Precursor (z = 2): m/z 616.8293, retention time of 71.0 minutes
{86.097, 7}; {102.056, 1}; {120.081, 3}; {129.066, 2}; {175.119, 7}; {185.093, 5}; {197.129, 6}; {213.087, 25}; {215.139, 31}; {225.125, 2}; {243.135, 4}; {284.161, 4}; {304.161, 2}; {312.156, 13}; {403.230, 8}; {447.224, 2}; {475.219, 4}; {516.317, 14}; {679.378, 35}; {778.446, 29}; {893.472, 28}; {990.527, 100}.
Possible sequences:
1. EIPDVYIVER (0.99)
Modified residues: none; Formula: C56H89N13O18; Theoretical neutral mass: 1231.6449 Da; Error: -0.7 ppm; Bonds covered: 8 of 9; From protein: WD repeat domain phosphoinositide-interacting protein 1 (WIPI1, Q5MNZ9); Measured neutral mass: 1231.644 Da; Order taken from the database: E1-I2
Assignments: 175.119 -> y1 +R, 304.161 -> y2 +E, 403.230 -> y3 +V, 516.317 -> y4 +I, 679.378 -> y5 +Y, 778.446 -> y6 +V, 893.472 -> y7 +D, 990.527 -> y8 +P, 243.135 -> b2 +EI, 225.125 -> b2-H2O, 102.056 -> a1, 215.139 -> a2, 185.093 -> int(PD-CO), 213.087 -> int(PD), 312.156 -> int(PDV), 475.219 -> int(PDVY), 86.097 -> Imm-L/I

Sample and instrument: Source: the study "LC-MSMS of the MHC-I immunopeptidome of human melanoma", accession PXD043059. Sample species: Homo sapiens. Recorded for this sample: extract: MHC class I immunoprecipitated peptides. No digest: the peptides were measured without adding a protease. Mass spectrometer: orbitrap.